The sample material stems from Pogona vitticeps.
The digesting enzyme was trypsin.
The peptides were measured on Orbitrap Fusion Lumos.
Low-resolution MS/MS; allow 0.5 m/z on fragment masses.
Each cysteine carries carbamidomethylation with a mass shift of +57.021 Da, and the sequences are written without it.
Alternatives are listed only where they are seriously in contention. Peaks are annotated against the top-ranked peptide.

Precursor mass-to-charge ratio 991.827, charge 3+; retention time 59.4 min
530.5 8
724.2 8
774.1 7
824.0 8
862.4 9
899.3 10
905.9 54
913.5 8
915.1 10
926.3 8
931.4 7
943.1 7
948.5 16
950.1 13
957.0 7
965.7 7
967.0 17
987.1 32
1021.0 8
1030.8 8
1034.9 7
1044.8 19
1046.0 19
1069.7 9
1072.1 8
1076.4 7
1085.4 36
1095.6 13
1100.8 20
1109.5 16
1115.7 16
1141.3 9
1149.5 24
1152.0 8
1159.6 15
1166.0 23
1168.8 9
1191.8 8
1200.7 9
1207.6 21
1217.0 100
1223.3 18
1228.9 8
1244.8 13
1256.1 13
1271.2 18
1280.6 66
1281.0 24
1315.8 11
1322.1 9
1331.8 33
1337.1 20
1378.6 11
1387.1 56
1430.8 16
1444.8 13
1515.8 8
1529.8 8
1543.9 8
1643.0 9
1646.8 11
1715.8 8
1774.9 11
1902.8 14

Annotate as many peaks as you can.
913.5 -> y7, 1115.7 -> y9, 1244.8 -> y10, 1331.8 -> y11, 1430.8 -> y12, 1529.8 -> y13, 1715.8 -> y15, 1166.0 -> y20^2, 1337.1 -> y23^2, 1387.1 -> y24^2, 1315.8 -> b12, 1444.8 -> b13, 1543.9 -> b14, 1643.0 -> b15, 965.7 -> b18^2, 1159.6 -> b21^2, 1223.3 -> b22^2, 948.5 -> b25^3, 1271.2 -> y22-H2O^2, 1044.8 -> y18^2 or y8

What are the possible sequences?
TVTIKTIETRDGEVVSEAMQQQHEML
ID confidence: secure

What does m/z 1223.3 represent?
Ion b22^2 is the peak at m/z 1223.3: the first 22 residues (TVTIKTIETRDGEVVSEAMQQQ), charge 2+.